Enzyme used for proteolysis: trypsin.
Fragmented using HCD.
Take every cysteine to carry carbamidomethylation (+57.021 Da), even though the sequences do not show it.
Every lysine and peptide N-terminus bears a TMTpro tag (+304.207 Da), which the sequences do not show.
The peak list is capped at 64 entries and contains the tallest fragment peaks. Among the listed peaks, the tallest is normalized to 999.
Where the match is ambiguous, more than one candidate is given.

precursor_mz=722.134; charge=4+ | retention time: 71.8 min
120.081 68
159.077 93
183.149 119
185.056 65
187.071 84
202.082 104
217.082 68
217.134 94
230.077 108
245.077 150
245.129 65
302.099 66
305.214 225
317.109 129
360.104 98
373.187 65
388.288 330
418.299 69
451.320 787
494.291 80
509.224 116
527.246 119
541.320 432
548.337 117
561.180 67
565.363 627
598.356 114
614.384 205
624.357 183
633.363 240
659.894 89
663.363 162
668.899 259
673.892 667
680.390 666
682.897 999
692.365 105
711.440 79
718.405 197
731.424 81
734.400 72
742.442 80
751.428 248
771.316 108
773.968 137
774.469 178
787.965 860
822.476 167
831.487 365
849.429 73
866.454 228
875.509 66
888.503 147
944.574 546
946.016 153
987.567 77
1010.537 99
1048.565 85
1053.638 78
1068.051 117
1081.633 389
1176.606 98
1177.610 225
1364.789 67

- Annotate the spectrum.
  451.320 y1 +K | 565.363 y2 +N | 680.390 y3 +D | 751.428 y4 +A | 866.454 y5 +D | 718.405 b4 | 831.487 b5 +L | 944.574 b6 +L | 1081.633 b7 +H | 541.320 b7++ | 633.363 b9++ +PS | 1364.789 b10 +V | 682.897 b10++ | 731.424 b11++ +P | 787.965 b12++ +I | 888.503 b14++ +SN | 946.016 b15++ +D | 1010.537 b16++ +E | 1068.051 b17++ +D | 548.337 y2-NH3 | 663.363 y3-NH3 | 734.400 y4-NH3 | 849.429 y5-NH3 | 624.357 b9-H2O++ | 673.892 b10-H2O++ | 822.476 b13-H2O++ | 1053.638 a7 | 159.077 internal-DA-CO | 187.071 internal-DA | 202.082 internal-SN | 217.082 internal-DE-CO | 230.077 internal-ND | 245.077 internal-DE | 302.099 internal-DAD | 317.109 internal-SND | 360.104 internal-DED | 527.246 internal-PISND | 305.214 intact tag

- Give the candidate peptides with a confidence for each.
  1) EIGNLLHPSVPISNDEDADNK (confidence 0.95)

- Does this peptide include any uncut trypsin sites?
  The peptide contains none.

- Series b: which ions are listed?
  b4, b5, b6, b7, b9, b10, b11, b12, b14, b15, b16 and b17.

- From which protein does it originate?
  Serine--tRNA ligase, cytoplasmic (Sars1, P26638), residues 134 to 154.